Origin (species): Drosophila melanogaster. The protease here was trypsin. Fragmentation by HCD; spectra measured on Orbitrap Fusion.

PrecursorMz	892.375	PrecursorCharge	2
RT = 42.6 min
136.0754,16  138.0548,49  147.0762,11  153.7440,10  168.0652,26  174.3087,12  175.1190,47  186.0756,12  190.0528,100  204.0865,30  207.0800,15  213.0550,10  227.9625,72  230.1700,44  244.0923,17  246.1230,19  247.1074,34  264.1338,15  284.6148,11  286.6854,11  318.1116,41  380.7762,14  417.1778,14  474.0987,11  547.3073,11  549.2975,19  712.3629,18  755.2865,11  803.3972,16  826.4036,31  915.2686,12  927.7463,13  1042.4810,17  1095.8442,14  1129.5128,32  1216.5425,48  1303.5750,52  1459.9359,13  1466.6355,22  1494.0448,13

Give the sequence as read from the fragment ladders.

From precursor m/z 892.375 and charge 2+, the neutral mass comes to 1782.735 Da.

The y ions, taken from the C-terminus, build up from water plus a proton (19.018):
y1 175.1190: +156.1012 = R
y ion 549.2975: +374.1785 = a stretch that the mass alone does not identify
y ion 712.3629: +163.0654 = Y
y ion 826.4036: +114.0407 = N
y ion 1042.4810: +216.0774 = possibly D + T, or E + S
y ion 1129.5128: +87.0318 = S
y ion 1216.5425: +87.0297 = S
y ion 1303.5750: +87.0325 = S
y ion 1466.6355: +163.0605 = Y
From the last y ion to the intact peptide (MH+): 317.11 = possibly M + W

With a proton (1.007) as the starting point, the b ladder from the N-terminus reads:
b1 190.0528: +189.0455 = M(+15.99) with the terminal +42.01
b2 318.1116: +128.0588 = Q

These steps get as far as [Acetyl]-M[Oxidation]QYSSS<gap 216.0774>NY<gap 374.1785>R, leaving the gaps open.

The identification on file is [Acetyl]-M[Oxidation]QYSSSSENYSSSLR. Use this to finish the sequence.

- SE: calculated 216.075, observed 216.0774
- SSSL: calculated 374.180, observed 374.1785
Peptide mass: 1782.737 Da (calculated).

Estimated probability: 99%
Peaks accounted for: 136.0754 [imm Y], 175.1190 [y1], 190.0528 [b1], 244.0923 [int EN], 318.1116 [b2], 417.1778 [b3-CH4SO], 549.2975 [y5], 712.3629 [y6], 826.4036 [y7], 1042.4810 [y9], 1129.5128 [y10], 1216.5425 [y11], 1303.5750 [y12], 1466.6355 [y13]